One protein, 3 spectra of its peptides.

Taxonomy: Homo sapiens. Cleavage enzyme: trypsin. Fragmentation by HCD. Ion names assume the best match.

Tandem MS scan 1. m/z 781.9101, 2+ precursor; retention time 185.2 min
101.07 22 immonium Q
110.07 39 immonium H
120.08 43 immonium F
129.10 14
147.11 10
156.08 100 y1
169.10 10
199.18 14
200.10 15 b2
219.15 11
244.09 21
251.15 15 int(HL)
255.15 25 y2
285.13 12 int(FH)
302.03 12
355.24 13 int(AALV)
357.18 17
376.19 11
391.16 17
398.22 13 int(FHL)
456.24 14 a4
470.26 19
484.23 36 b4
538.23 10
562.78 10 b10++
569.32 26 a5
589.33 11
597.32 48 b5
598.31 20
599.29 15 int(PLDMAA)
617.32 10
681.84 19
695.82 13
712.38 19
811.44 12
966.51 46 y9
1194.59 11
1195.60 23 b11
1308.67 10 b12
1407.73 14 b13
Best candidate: AQFHLPLDMAALVH
Probability: 99%

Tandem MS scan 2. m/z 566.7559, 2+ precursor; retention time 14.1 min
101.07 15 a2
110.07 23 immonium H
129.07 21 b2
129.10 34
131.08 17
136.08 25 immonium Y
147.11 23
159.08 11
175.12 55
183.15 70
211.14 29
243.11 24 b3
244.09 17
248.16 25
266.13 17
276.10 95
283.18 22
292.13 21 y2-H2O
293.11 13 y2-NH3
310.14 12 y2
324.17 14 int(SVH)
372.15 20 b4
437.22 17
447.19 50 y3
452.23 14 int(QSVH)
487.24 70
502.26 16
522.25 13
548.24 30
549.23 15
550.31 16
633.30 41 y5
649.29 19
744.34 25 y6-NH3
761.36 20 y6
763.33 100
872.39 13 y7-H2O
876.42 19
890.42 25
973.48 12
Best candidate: AGNEQSVHQY
Probability: 99%

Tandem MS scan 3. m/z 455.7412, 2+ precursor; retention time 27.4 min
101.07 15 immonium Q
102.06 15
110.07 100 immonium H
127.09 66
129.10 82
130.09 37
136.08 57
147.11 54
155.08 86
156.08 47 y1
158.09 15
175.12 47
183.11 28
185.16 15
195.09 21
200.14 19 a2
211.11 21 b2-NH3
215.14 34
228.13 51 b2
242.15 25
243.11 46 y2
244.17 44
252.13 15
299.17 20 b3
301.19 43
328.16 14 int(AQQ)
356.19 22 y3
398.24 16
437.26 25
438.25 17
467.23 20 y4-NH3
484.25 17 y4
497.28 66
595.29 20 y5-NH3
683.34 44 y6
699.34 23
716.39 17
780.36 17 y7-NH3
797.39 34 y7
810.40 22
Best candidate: INAQQLSH
Probability: 99%

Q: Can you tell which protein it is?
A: Nebulin-related-anchoring protein (NRAP, Q86VF7).